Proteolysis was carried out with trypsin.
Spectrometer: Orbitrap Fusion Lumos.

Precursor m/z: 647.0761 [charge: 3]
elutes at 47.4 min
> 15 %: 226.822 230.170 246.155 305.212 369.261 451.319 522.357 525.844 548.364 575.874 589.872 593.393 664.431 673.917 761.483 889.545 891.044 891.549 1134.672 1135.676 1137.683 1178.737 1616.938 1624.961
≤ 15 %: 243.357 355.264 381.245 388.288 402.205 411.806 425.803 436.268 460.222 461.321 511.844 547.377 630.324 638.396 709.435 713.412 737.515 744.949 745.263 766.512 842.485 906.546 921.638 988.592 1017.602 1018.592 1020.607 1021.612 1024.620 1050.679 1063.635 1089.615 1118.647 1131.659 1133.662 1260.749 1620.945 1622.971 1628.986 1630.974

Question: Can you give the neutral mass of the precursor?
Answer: Neutral mass: 1938.206 Da; formula: (m/z − 1.00728) × 3.

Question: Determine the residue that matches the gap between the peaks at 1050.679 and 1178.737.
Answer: Spacing 128.058 -> glutamine (Q), residue mass 128.059.

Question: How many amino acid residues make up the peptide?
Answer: Peptide length = 10 residues.

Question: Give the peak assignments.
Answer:
451.319 → y1
522.357 → y2
593.393 → y3
664.431 → y4
761.483 → y5
381.245 → y5^2+
889.545 → y6
1018.592 → y7
1089.615 → y8
737.515 → b1
369.261 → b1^2+
425.803 → b2^2+
921.638 → b3
461.321 → b3^2+
1050.679 → b4
525.844 → b4^2+
1178.737 → b5
589.872 → b5^2+
638.396 → b6^2+
673.917 → b7^2+
709.435 → b8^2+
744.949 → b9^2+
305.212 → tag ion

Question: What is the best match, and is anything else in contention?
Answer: (tmtpro)-K(tmtpro)LAEQPAAAK(tmtpro)
ID confidence: 99%
Competing matches: n/a